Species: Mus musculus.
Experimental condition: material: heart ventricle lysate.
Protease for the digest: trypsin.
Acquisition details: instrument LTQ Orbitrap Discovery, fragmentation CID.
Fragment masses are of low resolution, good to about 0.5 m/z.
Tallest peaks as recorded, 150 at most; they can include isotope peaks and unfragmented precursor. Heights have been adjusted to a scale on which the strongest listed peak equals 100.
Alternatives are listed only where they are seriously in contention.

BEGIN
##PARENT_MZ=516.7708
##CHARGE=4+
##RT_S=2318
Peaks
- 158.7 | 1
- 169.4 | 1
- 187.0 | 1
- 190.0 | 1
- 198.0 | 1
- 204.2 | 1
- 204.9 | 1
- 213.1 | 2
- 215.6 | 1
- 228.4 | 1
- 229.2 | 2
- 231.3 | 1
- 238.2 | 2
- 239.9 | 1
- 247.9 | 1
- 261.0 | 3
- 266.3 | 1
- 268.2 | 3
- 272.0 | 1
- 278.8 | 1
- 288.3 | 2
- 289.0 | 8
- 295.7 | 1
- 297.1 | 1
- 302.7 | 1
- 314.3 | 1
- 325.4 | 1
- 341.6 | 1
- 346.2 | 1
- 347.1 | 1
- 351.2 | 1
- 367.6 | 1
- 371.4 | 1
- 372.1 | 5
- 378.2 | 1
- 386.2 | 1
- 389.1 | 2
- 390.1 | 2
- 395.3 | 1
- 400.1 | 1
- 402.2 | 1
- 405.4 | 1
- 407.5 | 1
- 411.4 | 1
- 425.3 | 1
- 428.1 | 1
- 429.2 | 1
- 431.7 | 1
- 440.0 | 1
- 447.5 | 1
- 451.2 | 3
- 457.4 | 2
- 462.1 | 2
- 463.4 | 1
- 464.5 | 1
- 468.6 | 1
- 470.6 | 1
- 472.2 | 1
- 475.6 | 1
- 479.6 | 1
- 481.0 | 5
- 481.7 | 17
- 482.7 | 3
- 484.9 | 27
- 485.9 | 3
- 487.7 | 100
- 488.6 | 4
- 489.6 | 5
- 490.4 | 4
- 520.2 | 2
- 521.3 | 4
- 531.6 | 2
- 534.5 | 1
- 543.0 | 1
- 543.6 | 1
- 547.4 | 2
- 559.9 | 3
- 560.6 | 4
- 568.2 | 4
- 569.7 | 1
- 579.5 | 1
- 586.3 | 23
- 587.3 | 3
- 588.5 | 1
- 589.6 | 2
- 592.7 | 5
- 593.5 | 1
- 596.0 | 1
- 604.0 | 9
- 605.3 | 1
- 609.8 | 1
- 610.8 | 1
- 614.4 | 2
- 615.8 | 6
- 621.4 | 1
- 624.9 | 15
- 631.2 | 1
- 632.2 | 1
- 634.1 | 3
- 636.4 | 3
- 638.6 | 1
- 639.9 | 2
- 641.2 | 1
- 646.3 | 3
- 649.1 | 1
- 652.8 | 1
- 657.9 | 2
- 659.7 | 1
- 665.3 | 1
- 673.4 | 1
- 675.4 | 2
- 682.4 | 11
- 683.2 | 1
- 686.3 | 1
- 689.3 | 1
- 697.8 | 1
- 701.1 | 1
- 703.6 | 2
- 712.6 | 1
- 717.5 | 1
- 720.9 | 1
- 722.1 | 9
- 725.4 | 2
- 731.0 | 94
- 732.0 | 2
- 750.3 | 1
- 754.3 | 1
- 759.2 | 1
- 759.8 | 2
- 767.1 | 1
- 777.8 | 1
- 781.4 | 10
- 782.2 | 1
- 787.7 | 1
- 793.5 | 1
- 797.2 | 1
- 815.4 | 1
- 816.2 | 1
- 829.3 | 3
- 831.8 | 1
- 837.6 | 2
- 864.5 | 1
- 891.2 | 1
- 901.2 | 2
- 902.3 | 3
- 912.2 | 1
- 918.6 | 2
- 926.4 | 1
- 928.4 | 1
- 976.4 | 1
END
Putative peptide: [Carbamidomethyl]-C[Carbamidomethyl]ATITPDEARVEEFKLK [medium]
Neutral mass: 2063.054 Da
Ions assigned: a2+ (261.0); y4++ (268.2); b2+ (289.0); b3-H2O+ (372.1); y12-H2O+++ (481.7); y12+++ (487.7); y9++ (560.6); b5-H2O+ (586.3); b5-H2O+ isotope (587.3); b5+ (604.0); y10++ (624.9); b11++ (636.4); y11++ (682.4); y12-H2O++ (722.1); y12++ (731.0); y13++ (781.4)